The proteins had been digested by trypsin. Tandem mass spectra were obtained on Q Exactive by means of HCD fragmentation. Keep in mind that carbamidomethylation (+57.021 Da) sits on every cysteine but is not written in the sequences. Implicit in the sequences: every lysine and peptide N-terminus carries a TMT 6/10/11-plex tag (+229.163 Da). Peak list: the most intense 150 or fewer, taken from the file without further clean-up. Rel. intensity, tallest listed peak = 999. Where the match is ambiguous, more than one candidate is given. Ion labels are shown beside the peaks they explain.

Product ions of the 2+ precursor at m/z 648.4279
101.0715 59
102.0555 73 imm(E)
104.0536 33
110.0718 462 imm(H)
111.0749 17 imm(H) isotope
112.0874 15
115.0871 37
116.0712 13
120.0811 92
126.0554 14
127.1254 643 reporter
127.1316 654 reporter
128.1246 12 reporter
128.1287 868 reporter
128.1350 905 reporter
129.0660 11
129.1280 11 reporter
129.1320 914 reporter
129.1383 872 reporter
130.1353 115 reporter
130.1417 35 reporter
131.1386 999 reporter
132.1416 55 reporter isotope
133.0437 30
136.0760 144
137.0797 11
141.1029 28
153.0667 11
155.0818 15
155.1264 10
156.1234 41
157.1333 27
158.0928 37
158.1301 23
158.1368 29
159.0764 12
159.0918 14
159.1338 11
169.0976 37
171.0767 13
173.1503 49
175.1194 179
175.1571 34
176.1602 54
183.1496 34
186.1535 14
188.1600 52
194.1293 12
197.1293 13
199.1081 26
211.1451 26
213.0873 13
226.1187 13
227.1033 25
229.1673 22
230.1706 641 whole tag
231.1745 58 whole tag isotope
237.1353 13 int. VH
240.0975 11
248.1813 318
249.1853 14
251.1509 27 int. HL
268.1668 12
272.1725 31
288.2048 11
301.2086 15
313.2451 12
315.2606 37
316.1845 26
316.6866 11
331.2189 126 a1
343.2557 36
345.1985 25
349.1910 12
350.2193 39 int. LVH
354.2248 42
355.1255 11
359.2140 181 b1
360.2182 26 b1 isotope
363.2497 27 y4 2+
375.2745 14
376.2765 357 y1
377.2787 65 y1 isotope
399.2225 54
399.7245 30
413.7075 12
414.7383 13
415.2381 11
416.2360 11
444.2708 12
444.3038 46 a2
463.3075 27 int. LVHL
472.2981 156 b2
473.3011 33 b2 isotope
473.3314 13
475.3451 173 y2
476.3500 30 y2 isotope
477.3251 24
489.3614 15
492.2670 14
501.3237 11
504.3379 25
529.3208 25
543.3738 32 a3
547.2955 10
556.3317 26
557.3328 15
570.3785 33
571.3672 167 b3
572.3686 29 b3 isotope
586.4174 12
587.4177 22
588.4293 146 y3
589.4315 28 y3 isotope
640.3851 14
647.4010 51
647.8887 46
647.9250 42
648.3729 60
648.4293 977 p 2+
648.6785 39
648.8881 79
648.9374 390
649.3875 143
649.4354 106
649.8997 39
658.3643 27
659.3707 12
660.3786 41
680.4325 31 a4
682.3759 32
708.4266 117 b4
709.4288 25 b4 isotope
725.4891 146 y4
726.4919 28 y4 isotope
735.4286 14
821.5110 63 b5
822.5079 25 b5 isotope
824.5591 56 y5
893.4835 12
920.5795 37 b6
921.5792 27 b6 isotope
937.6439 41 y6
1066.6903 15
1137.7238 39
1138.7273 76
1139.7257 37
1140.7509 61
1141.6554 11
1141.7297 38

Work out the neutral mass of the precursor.
The m/z less the proton mass (1.00728), all multiplied by 2, is 1294.841 Da.

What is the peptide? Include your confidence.
ELVHLVK
How sure: confident